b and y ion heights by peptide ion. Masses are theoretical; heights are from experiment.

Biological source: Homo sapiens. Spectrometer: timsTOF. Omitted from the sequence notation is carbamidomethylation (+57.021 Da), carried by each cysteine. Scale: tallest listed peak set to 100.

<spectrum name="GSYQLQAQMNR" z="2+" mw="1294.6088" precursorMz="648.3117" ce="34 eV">
<Mz>420.202 436.183 548.261 549.267 619.298 747.357 748.362 860.441 876.421 988.499</Mz>
<abundance>53 87 52 9 78 59 27 100 45 72</abundance>
<ion>"y3" "b4" "y4" "b5" "y5" "y6" "b7" "y7" "b8" "y8"</ion>
</spectrum>

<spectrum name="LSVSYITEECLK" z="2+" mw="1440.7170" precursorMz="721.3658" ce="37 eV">
<Mz>387.224 420.228 549.270 550.287 663.371 764.419 779.360 892.444 893.461 1022.504 1055.508 1142.540 1182.535 1241.608</Mz>
<abundance>100 49 11 39 29 32 33 24 18 11 71 39 9 12</abundance>
<ion>"b4" "y3" "y4" "b5" "b6" "b7" "y6" "y7" "b8" "b9" "y8" "y9" "b10" "y10"</ion>
</spectrum>

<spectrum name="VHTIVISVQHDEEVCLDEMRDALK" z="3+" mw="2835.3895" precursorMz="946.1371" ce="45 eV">
<Mz>237.135 338.182 425.263 451.266 550.335 602.362 744.378 862.445 1087.496 1144.038 1193.573 1229.664 1250.115 1250.587 1300.638</Mz>
<abundance>79 54 78 84 92 27 92 68 66 79 100 61 86 64 60</abundance>
<ion>"b2" "b3" "b8(2+)" "b4" "b5" "y5" "b13(2+)" "y7" "y18(2+)" "y19(2+)" "y20(2+)" "b11" "y21(2+)" "y10" "y22(2+)"</ion>
</spectrum>

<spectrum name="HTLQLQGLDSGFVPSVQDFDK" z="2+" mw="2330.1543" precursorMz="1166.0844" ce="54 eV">
<Mz>239.114 352.198 409.208 480.257 593.341 652.294 721.399 751.362 838.394 891.505 935.447 1006.532 1034.515 1181.584 1297.654</Mz>
<abundance>75 62 81 41 35 37 20 35 54 7 100 85 30 50 35</abundance>
<ion>"b2" "b3" "y3" "b4" "b5" "y5" "b6" "y6" "y7" "b8" "y8" "b9" "y9" "y10" "b12"</ion>
</spectrum>

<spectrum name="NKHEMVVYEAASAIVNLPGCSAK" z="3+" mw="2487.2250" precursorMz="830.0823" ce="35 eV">
<Mz>305.182 465.213 501.247 522.234 601.287 619.287 636.806 644.340 680.322 715.840 732.371 739.356 772.382 821.917 846.414 878.938 935.480 945.482 1001.487 1058.566 1129.603 1201.567 1216.635 1272.604</Mz>
<abundance>27 45 70 34 26 92 100 48 61 69 26 36 43 49 49 38 63 52 21 22 12 29 43 36</abundance>
<ion>"y3" "y4" "b8(2+)" "y5" "b10(2+)" "y6" "b11(2+)" "y13(2+)" "b12(2+)" "b13(2+)" "y7" "b6" "b14(2+)" "b15(2+)" "y8" "b16(2+)" "b17(2+)" "y9" "b8" "y10" "y11" "b10" "y12" "b11"</ion>
</spectrum>

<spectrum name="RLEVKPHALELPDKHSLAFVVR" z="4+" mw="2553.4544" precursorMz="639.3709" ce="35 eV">
<Mz>274.187 362.229 373.256 399.235 430.759 464.772 466.277 498.303 520.324 522.819 528.819 587.341 591.361 626.398 634.859 643.883 691.401 692.409 704.445 749.922 791.477 812.464 813.970 847.983 860.510 928.536 931.547 965.039 1056.631 1171.658 1173.674 1268.711</Mz>
<abundance>64 79 32 30 70 33 87 21 31 100 66 57 75 46 45 88 29 30 64 49 66 34 50 32 24 43 34 31 15 14 13 31</abundance>
<ion>"y2" "b6(2+)" "y3" "b3" "b7(2+)" "y8(2+)" "b8(2+)" "b4" "y4" "b9(2+)" "y9(2+)" "b10(2+)" "y5" "b5" "y11(2+)" "b11(2+)" "y12(2+)" "b12(2+)" "y6" "b13(2+)" "y7" "y14(2+)" "b14(2+)" "y15(2+)" "b7" "y8" "b8" "y17(2+)" "y9" "y10" "b10" "y11"</ion>
</spectrum>

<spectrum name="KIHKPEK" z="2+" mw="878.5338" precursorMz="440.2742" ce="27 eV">
<Mz>373.208 379.245 501.303 507.340 638.362 733.436 751.446</Mz>
<abundance>84 56 100 82 98 51 50</abundance>
<ion>"y3" "b3" "y4" "b4" "y5" "b6" "y6"</ion>
</spectrum>

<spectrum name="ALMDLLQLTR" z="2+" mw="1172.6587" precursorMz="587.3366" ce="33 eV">
<Mz>276.167 316.169 389.251 431.196 517.309 544.280 630.393 657.364 743.477 785.423 858.504 898.507 989.545 1102.629</Mz>
<abundance>46 43 24 49 95 26 100 24 48 20 75 28 57 5</abundance>
<ion>"y2" "b3" "y3" "b4" "y4" "b5" "y5" "b6" "y6" "b7" "y7" "b8" "y8" "y9"</ion>
</spectrum>

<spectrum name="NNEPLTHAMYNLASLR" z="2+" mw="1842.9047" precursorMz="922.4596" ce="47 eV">
<Mz>229.093 358.136 375.235 446.272 455.188 559.356 568.273 669.320 673.399 806.379 836.462 877.416 967.503 1008.457 1038.540 1171.520 1175.599 1486.783</Mz>
<abundance>62 62 86 54 77 41 28 59 34 7 43 10 73 47 100 30 27 25</abundance>
<ion>"b2" "b3" "y3" "y4" "b4" "y5" "b5" "b6" "y6" "b7" "y7" "b8" "y8" "b9" "y9" "b10" "y10" "y13"</ion>
</spectrum>

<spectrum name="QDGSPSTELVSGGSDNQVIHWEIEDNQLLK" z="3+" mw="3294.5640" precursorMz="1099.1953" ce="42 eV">
<Mz>388.146 485.199 572.231 615.382 712.862 802.321 915.405 972.536 1014.474 1041.019 1069.529 1098.004 1098.040 1101.506 1141.556 1191.090 1312.154 1341.102 1454.720 1526.747</Mz>
<abundance>63 31 29 43 38 45 100 66 19 54 42 46 74 81 7 49 62 23 61 50</abundance>
<ion>"b4" "b5" "b6" "y5" "y11(2+)" "b8" "b9" "y8" "b10" "y17(2+)" "y18(2+)" "b21(2+)" "y19(2+)" "b11" "y20(2+)" "y21(2+)" "y23(2+)" "b25(2+)" "y26(2+)" "y28(2+)"</ion>
</spectrum>